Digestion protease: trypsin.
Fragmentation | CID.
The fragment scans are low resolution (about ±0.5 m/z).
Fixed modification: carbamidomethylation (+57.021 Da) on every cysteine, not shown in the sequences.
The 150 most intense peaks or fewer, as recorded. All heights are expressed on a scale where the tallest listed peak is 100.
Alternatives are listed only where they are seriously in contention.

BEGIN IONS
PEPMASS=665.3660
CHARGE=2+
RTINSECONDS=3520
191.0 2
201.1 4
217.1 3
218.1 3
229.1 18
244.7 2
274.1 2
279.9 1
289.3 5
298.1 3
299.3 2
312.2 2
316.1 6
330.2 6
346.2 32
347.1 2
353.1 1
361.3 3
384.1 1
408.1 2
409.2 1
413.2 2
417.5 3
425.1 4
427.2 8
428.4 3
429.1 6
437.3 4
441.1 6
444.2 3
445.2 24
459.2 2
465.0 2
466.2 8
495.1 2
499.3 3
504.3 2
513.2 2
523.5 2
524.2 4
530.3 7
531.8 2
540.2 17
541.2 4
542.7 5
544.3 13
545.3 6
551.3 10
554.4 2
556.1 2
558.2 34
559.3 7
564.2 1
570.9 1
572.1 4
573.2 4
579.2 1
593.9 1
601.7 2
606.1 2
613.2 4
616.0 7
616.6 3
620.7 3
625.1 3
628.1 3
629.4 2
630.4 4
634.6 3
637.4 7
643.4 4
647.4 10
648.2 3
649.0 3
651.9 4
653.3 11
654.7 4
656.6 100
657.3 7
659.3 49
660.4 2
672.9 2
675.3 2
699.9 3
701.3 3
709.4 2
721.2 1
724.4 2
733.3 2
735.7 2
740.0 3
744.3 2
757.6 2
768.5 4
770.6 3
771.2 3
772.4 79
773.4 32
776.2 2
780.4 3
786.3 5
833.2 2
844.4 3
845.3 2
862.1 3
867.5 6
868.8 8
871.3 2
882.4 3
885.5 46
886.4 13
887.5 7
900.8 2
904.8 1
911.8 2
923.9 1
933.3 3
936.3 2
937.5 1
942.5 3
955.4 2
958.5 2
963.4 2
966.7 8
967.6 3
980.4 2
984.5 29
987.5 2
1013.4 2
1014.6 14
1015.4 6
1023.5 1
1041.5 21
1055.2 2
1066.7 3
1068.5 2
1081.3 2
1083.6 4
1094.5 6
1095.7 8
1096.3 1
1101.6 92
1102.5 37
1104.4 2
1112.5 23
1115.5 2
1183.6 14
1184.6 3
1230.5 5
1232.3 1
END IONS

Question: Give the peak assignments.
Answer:
* 218.1 = y2 +AK
* 289.3 = y3 +A
* 346.2 = y4 +G
* 544.3 = y6 +VV
* 659.3 = y7 +D
* 772.4 = y8 +L
* 885.5 = y9 +I
* 1014.6 = y10 +E
* 1101.6 = y11 +S
* 551.3 = y11++
* 1230.5 = y12 +E
* 229.1 = b2 +VE
* 316.1 = b3 +S
* 558.2 = b5 +EI
* 786.3 = b7 +LD
* 984.5 = b9 +VV
* 1041.5 = b10 +G
* 1112.5 = b11 +A
* 1183.6 = b12 +A
* 1083.6 = y11-H2O
* 298.1 = b3-H2O
* 540.2 = b5-H2O
* 653.3 = b6-H2O
* 768.5 = b7-H2O
* 1094.5 = b11-H2O
* 530.3 = a5
* 445.2 = y5 or b4
* 656.6 = prec-H2O++
* 559.3 = b5 iso1
* 660.4 = y7 iso1
* 773.4 = y8 iso1
* 886.4 = y9 iso1
* 1015.4 = y10 iso1
* 1102.5 = y11 iso1
* 1184.6 = b12 iso1

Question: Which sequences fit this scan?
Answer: VESEILDVVGAAK - very strong